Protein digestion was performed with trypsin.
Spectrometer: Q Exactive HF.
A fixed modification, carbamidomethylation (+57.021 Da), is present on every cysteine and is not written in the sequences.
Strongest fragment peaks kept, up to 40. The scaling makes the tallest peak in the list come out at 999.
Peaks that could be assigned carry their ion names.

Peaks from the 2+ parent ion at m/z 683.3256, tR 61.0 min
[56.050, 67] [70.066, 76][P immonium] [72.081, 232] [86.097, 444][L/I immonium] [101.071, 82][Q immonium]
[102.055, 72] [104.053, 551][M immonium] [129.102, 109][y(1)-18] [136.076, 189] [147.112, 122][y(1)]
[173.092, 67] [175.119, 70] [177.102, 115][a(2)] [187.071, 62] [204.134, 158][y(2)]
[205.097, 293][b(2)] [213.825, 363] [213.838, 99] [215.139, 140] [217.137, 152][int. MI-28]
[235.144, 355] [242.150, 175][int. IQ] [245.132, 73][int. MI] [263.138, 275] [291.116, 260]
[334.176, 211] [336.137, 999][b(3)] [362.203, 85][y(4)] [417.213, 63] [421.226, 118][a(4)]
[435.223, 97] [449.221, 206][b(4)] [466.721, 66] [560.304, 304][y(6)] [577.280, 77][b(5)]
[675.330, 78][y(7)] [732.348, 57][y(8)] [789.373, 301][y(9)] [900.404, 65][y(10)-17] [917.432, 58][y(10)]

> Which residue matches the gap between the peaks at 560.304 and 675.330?
Observed 115.026, residue mass 115.027, matched to aspartate (D).

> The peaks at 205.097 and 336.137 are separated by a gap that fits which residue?
The gap is 131.040, which matches methionine (M), residue mass 131.040.

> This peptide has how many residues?
Its length is 14 residues.

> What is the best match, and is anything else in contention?
- GFMIQGGDPTGTGK (firm, 99%)

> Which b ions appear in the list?
b2, b3, b4 and b5.